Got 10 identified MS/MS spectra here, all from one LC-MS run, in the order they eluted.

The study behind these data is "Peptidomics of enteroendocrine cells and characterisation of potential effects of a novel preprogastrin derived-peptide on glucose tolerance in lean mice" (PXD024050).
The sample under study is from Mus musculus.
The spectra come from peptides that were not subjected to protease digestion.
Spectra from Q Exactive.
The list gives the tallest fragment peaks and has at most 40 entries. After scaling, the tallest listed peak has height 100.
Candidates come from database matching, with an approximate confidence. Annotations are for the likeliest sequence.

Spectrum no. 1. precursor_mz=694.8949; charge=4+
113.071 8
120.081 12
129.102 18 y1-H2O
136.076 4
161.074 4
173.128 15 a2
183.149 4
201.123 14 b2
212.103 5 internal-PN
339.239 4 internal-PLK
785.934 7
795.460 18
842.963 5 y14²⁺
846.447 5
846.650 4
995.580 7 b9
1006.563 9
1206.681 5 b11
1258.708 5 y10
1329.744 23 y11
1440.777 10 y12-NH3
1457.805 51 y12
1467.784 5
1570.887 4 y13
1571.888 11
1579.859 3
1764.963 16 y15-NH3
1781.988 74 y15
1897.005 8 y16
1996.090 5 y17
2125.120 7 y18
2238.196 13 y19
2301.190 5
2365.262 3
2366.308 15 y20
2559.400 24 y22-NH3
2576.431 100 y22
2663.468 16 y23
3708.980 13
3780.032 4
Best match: LSPLKLEVDPNIQAVRTQEKEQIK (99%)
Modified residues: none
Precursor mass error: +0.4 ppm
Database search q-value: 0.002
Neutral mass: 2775.550 Da
Order taken from the database: P3-L4, V15-K24

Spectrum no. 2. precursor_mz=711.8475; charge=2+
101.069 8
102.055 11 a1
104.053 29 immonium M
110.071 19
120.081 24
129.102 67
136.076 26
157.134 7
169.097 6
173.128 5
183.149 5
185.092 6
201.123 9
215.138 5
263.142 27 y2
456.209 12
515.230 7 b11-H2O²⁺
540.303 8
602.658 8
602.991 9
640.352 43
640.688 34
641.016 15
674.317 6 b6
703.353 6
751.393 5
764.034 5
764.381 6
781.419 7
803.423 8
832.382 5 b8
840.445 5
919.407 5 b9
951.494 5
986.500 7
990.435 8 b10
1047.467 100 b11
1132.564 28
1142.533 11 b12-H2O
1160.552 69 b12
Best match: ESRVSDTGSAGLML (90%)
Modified residues: none
Precursor mass error: -1.1 ppm
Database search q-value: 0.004
Neutral mass: 1421.680 Da
Order taken from the database: E1-D6, T7-G8, M13-L14

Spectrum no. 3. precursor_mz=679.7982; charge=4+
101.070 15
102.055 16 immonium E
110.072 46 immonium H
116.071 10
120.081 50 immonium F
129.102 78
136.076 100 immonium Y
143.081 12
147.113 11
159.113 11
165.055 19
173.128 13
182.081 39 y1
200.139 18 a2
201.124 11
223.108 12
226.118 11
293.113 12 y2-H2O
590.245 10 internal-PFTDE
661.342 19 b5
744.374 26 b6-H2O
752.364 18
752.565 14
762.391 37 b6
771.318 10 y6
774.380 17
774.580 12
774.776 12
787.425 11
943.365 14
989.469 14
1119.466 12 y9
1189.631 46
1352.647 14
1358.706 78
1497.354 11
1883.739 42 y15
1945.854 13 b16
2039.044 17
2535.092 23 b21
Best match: NLRYNTASYFDDHPNHPFTDEY (90%)
Modified residues: none
Precursor mass error: +0.4 ppm
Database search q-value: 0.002
Neutral mass: 2715.164 Da
Order taken from the database: N1-N5, S8-H13, P14-H16, P17-E21

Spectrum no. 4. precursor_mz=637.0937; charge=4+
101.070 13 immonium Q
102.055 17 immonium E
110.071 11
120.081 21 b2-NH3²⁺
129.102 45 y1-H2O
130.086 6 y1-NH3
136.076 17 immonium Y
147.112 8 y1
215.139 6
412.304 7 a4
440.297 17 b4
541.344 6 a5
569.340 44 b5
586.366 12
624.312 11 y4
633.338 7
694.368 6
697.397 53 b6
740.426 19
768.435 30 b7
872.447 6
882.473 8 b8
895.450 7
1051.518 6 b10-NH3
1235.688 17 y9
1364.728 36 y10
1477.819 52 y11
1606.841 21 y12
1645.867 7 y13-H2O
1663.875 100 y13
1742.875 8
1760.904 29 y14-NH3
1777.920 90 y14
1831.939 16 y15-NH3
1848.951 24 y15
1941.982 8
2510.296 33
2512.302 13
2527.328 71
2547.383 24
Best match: VRALEQANGELEVKIRDWYQK (99%)
Modified residues: none
Precursor mass error: +0.3 ppm
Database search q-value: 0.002
Neutral mass: 2544.346 Da
Order taken from the database: V1-L4, V13-D17, W18-Q20

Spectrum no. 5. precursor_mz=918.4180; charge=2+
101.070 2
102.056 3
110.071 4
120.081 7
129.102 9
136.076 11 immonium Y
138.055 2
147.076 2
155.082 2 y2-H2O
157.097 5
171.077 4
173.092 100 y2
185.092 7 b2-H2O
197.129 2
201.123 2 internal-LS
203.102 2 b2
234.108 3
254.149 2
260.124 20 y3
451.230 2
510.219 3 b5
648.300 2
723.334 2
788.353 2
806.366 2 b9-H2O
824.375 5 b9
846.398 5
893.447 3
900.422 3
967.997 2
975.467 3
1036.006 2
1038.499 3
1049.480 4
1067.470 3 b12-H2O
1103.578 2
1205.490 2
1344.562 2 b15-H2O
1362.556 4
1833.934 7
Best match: TTSGYSGGLSSSYGGLTSPG (90%)
Modified residues: none
Precursor mass error: -0.4 ppm
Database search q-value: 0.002
Neutral mass: 1834.821 Da
Order taken from the database: S3-Y5, S6-L9, S10-T17, P19-G20

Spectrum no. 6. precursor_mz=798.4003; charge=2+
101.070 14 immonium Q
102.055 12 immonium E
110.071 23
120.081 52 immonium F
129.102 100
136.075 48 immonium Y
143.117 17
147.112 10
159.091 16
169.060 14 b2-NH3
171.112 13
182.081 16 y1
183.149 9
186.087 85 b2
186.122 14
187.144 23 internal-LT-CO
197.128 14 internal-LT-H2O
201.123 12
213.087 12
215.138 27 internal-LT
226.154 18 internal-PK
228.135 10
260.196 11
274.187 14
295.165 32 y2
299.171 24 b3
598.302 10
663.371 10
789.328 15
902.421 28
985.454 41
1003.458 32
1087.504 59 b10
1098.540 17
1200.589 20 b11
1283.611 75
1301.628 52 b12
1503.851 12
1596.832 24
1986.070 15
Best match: GQLPKFEDGDLTLY (90%)
Modified residues: none
Precursor mass error: -1.2 ppm
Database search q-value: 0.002
Neutral mass: 1594.786 Da
Order taken from the database: G1-Q2, P4-D10

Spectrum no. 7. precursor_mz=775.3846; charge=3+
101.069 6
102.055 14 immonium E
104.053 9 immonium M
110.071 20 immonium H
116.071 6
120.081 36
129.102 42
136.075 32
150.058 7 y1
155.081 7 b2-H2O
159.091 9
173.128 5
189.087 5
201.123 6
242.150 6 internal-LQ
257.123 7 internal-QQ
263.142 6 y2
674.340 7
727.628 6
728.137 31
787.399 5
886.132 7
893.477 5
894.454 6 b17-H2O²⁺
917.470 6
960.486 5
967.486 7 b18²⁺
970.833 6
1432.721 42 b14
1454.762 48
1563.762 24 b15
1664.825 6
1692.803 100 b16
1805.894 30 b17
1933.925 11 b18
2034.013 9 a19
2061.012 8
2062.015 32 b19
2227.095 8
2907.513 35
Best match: TAGDHPGRAVQTLQMELQQIM (90%)
Modified residues: none
Precursor mass error: -4.0 ppm
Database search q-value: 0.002
Neutral mass: 2323.132 Da
Order taken from the database: T1-Q14

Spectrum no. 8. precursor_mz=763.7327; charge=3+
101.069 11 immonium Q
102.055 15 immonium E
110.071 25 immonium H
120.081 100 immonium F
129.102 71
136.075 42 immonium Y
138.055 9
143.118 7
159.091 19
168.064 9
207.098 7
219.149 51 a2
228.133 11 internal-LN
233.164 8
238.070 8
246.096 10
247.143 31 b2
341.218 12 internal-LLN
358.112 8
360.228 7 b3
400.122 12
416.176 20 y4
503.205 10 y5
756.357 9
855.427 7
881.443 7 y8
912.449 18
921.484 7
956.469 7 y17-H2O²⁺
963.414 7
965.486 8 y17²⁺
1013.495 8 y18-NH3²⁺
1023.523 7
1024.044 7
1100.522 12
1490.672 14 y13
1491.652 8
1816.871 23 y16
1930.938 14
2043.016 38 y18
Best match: FVLLNLVYETTDKHLSPDGQ (90%)
Modified residues: none
Precursor mass error: +3.2 ppm
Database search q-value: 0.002
Neutral mass: 2288.176 Da
Order taken from the database: F1-V2, N5-V7, Y8-D12, K13-L15, P17-Q20

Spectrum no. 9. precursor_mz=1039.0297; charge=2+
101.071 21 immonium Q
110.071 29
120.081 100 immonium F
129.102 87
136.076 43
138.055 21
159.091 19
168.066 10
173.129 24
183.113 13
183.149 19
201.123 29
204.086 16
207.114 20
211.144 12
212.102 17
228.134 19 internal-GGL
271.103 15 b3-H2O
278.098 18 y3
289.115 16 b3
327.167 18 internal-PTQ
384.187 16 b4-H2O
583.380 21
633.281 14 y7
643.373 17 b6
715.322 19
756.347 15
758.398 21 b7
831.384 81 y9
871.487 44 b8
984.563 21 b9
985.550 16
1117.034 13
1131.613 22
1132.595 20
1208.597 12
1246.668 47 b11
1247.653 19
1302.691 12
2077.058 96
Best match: SNSIKLDIIFDPTQGGLSDG (90%)
Modified residues: none
Precursor mass error: +3.5 ppm
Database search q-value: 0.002
Neutral mass: 2076.045 Da
Order taken from the database: S1-S3, I4-L6, F10-D11, P12-T13, Q14-L17, S18-G20

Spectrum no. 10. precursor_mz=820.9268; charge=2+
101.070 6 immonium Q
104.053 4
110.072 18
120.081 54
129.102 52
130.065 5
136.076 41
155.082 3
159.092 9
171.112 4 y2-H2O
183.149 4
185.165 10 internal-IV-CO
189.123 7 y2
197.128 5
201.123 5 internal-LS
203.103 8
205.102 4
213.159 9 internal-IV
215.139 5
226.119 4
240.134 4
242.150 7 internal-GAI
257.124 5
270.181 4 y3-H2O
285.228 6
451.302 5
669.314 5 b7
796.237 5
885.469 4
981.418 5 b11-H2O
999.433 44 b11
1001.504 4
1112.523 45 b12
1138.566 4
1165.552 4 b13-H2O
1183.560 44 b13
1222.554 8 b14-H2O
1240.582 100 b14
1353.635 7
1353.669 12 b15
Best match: DPTQGGLSDGAIAGIVIG (90%)
Modified residues: none
Precursor mass error: -1.6 ppm
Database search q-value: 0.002
Neutral mass: 1639.839 Da
Order taken from the database: D1-L7, S8-A11, I17-G18